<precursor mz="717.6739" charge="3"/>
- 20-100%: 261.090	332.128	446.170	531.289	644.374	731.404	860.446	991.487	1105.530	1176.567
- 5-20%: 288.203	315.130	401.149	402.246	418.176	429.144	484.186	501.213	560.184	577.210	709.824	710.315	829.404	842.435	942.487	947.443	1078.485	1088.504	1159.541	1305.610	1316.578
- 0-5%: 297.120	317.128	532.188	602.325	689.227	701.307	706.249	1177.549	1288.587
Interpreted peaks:
602.325 y5
947.443 y8 +SEE
1078.485 y9 +M
829.404 b8
942.487 b9 +L
Ranking: {"SQKLDADALMMSEEEVQAR": "90%"}
Modifications: none
Chemical formula: C87H147N25O34S2
Precursor error: +0.7 ppm
Share of listed intensity explained: 4%
Cleavages seen: 5 of 18
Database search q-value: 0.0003
From protein: AsmA family protein (MXAN_0182, Q1DFV8)
Species: Myxococcus xanthus
Observed mass: 2150.000 Da
Order not fixed by the main ion series: S1-A8, S12-E14, E15-R19

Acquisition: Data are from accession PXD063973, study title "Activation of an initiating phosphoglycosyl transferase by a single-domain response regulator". The sample was sourced from Myxococcus xanthus DK 1622. Recorded for this sample: strain: DK1622 background; material: cells. Cleavage enzyme: trypsin. Peptides were fragmented with HCD and the spectra were recorded on Orbitrap Exploris 480.